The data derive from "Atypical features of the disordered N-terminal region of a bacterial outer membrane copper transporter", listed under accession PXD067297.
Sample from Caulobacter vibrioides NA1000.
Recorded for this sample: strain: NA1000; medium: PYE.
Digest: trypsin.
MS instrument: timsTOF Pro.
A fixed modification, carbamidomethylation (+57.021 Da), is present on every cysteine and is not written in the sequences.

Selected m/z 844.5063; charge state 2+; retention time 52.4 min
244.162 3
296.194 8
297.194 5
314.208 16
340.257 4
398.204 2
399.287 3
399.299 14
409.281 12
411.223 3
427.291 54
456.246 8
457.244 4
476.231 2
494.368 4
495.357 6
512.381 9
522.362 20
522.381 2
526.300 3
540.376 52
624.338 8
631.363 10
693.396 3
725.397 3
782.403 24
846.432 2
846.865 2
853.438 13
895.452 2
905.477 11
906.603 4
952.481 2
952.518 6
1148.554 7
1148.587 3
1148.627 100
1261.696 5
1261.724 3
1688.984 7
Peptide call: LSLLLPVVAGTPAPDPK (confident)
Modifications: none
Molecular formula: C79H134N18O22
Theoretical neutral mass: 1686.9920 Da
Intensity explained: 82%
Cleavages seen: 11 of 16
Protein: Thiol:disulfide interchange protein DsbD (CCNA_00217, A0A0H3C693)
Location: 154-170
Explained peaks:
244.162 3 y2
296.194 8 b3-H2O
297.194 5 unassigned
314.208 16 b3
340.257 4 unassigned
398.204 2 unassigned
399.287 3 unassigned
399.299 14 a4
409.281 12 b4-H2O
411.223 3 unassigned
427.291 54 b4
456.246 8 y4
457.244 4 unassigned
476.231 2 unassigned
494.368 4 unassigned
495.357 6 unassigned
512.381 9 a5
522.362 20 b5-H2O
522.381 2 unassigned
526.300 3 y11^2
540.376 52 b5
624.338 8 y6
631.363 10 y13^2
693.396 3 unassigned
725.397 3 y7
782.403 24 y8
846.432 2 unassigned
846.865 2 unassigned
853.438 13 y9
895.452 2 unassigned
905.477 11 unassigned
906.603 4 b9
952.481 2 unassigned
952.518 6 y10
1148.554 7 unassigned
1148.587 3 unassigned
1148.627 100 y12
1261.696 5 unassigned
1261.724 3 y13
1688.984 7 unassigned